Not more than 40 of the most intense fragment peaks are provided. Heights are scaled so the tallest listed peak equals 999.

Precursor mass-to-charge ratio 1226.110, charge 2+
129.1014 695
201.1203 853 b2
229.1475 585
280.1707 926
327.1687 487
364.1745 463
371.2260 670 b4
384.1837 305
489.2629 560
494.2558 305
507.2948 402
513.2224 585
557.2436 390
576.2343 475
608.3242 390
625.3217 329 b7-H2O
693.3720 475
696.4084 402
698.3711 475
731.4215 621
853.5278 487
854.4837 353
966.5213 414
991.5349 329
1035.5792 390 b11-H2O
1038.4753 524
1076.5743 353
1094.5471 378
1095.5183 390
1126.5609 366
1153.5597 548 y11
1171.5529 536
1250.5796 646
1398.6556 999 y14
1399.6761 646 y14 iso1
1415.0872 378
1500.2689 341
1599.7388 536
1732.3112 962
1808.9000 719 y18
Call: ISGLGTNPLSLGMGASGGDKFLLDM [about even, 60%]; something unlisted [about even, 40%]

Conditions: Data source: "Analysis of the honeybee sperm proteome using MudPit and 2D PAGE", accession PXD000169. Sample origin: Apis mellifera. The sample: material: sperm; time: adult male, 2-3 weeks after emergence; method: MudPIT, strong cation exchange then C18, Agilent QTOF. Protein digestion was performed with trypsin.